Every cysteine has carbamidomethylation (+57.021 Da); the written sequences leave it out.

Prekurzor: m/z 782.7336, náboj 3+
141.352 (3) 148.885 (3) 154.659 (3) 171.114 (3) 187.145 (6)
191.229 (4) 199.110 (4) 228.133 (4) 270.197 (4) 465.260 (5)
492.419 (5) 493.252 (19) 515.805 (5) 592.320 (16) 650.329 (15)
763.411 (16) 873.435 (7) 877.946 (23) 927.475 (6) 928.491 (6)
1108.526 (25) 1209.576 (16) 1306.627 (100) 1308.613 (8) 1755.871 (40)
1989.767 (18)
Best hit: [Carbamyl]-LAQHVPTLHPTSEELSIGSMR [0.35] / something else [0.65]
Observed mass: 2345.179 Da
Assignments: internal IG 171.114, b2 228.133, a4 465.260, b4 493.252, b5 592.320, y6 650.329, y7 763.411, y16(2+) 877.946, y17(2+) 927.475, y10 1108.526, y11 1209.576, y12 1306.627

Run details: The study's record names Spodoptera frugiperda and Trichoplusia ni. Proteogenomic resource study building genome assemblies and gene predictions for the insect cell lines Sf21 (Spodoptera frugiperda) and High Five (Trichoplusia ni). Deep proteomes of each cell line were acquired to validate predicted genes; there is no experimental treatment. Conditions of this sample: strain: High Five; material: cells; extract: tryptic peptides, high pH reversed-phase prefractionated; method: MaxQuant Andromeda peak list, HCD FTMS. Digestion: trypsin. Peaks come from MaxQuant's processed lists, in which most multiply charged fragments are given as 1+.